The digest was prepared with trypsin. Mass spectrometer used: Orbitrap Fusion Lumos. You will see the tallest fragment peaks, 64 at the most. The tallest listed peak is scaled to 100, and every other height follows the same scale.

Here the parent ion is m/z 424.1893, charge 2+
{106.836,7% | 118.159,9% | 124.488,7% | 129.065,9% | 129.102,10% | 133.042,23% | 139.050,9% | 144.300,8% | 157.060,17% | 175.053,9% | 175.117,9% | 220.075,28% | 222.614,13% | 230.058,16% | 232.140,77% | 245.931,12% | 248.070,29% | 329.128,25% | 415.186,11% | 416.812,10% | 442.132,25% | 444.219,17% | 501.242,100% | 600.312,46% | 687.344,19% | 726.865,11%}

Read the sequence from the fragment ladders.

Neutral precursor mass: 846.364 Da, from m/z 424.1893 at charge 2+.

For the y series, read from the C-terminus and start from water plus a proton (19.018):
y1 175.117: +156.099 = R
y2 232.140: +57.023 = G
y4 444.219: +212.079 = a mass that would fit D + P
y5 501.242: +57.023 = G
y6 600.312: +99.070 = V
y7 687.344: +87.032 = S
Gap from the last y ion to MH+: 160.03 = C(+57.02)

These singly charged ions give only part of the sequence: C(+57.02)SVG[gap 212.079]GR.

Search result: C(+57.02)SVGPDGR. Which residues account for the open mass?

- PD: calculated 212.080, observed 212.079
Whole peptide: calculated 846.365 Da, measured 846.364.

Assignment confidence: 99%
Fragment ions:
a1 133.042
y1 175.117
a2 220.075
y4^2+ 222.614
b2-18 230.058
y2 232.140
b2 248.070
b3-18 329.128
prec-18^2+ 415.186
y4 444.219
y5 501.242
y6 600.312
y7 687.344